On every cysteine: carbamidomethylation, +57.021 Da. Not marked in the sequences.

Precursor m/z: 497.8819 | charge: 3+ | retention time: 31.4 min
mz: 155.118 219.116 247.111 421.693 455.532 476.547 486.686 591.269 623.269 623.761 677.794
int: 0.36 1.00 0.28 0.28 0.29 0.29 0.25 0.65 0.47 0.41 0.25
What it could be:
1) M(ox)VGQAM(ox)HNASEER (high)
Mods: oxidation on M1 and oxidation on M6
Calculated mass: 1490.6242 Da
Error: -0.2 ppm
Share of listed intensity explained: 71%
Cleavages seen: 3 of 12
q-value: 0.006
What each peak is: 219.116 a2+, 591.269 y5+, 623.269 y11++, 476.547 precursor-CH4SO+++, 247.111 b2+, 421.693 y7++, 486.686 y8-NH3++

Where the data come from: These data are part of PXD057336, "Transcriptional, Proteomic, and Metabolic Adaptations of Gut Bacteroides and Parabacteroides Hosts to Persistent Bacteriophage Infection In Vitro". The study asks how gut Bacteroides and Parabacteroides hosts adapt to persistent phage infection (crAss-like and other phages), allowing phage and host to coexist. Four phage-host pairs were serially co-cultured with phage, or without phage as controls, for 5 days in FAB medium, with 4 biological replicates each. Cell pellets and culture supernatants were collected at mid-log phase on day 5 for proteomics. Proteolysis: trypsin. Acquisition: HCD on Orbitrap Exploris 480.